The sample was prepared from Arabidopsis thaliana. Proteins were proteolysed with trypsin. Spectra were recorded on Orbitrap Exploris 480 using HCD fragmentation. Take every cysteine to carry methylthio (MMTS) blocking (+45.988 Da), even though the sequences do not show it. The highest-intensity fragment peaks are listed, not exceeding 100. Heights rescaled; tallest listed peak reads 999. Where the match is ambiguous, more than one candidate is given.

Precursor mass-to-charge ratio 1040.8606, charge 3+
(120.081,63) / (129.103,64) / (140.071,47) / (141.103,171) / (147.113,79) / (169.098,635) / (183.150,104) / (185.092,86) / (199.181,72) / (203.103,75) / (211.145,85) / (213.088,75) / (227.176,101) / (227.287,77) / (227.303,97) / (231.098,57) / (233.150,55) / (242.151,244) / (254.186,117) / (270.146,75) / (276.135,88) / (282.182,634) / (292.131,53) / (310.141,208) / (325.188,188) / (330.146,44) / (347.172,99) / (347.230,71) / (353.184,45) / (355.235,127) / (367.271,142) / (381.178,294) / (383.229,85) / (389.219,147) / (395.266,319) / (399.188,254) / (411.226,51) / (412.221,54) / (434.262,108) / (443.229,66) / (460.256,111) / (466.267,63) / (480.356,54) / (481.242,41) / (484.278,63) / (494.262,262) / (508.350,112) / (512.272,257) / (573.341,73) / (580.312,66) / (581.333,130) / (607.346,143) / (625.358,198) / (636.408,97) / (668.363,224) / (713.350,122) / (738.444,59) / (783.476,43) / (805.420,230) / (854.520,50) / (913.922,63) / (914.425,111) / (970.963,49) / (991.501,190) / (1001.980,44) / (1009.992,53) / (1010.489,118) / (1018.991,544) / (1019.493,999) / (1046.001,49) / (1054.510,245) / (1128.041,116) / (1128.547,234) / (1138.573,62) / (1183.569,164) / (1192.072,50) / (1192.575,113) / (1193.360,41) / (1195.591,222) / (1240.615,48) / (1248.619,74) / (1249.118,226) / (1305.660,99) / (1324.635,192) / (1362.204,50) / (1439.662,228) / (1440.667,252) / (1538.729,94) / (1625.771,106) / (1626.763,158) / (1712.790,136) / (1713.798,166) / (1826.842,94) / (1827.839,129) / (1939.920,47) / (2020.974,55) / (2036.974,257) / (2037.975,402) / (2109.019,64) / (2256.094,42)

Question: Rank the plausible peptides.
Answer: ETPAIILQFAPLNSSVDEGFWHSFSSLK 99%

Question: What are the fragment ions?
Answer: 147.113 is y1 +K | 347.230 is y3 +SL | 434.262 is y4 +S | 581.333 is y5 +F | 668.363 is y6 +S | 805.420 is y7 +H | 991.501 is y8 +W | 1138.573 is y9 +F | 1195.591 is y10 +G | 1324.635 is y11 +E | 1439.662 is y12 +D | 1538.729 is y13 +V | 1625.771 is y14 +S | 1712.790 is y15 +S | 1826.842 is y16 +N | 913.922 is y16^2 | 1939.920 is y17 +L | 2036.974 is y18 +P | 1018.991 is y18^2 | 1054.510 is y19^2 +A | 1128.041 is y20^2 +F | 1192.072 is y21^2 +Q | 1248.619 is y22^2 +L | 231.098 is b2 +ET | 399.188 is b4 +PA | 512.272 is b5 +I | 625.358 is b6 +I | 738.444 is b7 +L | 129.103 is y1-18 | 1009.992 is y18-18^2 | 1046.001 is y19-17^2 | 1183.569 is y21-17^2 | 213.088 is b2-18 | 310.141 is b3-18 | 381.178 is b4-18 | 494.262 is b5-18 | 607.346 is b6-18 | 203.103 is a2 | 484.278 is a5 | 141.103 is int. PA-28 | 169.098 is int. PA | 183.150 is int. PL-28 | 199.181 is int. II-28 | 211.145 is int. PL | 227.176 is int. II | 242.151 is int. LQ | 270.146 is int. TPA | 276.135 is int. QF | 282.182 is int. PAI | 325.188 is int. PLN | 347.172 is int. QFA | 355.235 is int. ILQ | 383.229 is int. TPAI | 389.219 is int. LQF | 395.266 is int. PAII | 412.221 is int. PLNS | 460.256 is int. LQFA | 508.350 is int. PAIIL | 636.408 is int. PAIILQ | 120.081 is immonium F | 914.425 is y16^2 isotope | 1010.489 is y18-18^2 isotope | 1019.493 is y18^2 isotope | 1128.547 is y20^2 isotope | 1192.575 is y21^2 isotope | 1440.667 is y12 isotope | 1626.763 is y14 isotope | 1713.798 is y15 isotope | 1827.839 is y16 isotope | 2037.975 is y18 isotope

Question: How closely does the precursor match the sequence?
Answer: Calc. m/z 1040.8607, error -0.1 ppm.

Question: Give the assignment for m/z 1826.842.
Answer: The signal at m/z 1826.842 is annotated y16: the last 16 residues (NSSVDEGFWHSFSSLK), charge 1+.

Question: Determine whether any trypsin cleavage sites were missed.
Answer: It has none.

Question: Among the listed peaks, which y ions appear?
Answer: y1, y3, y4, y5, y6, y7, y8, y9, y10, y11, y12, y13, y14, y15, y16, y17, y18, y19, y20, y21 and y22.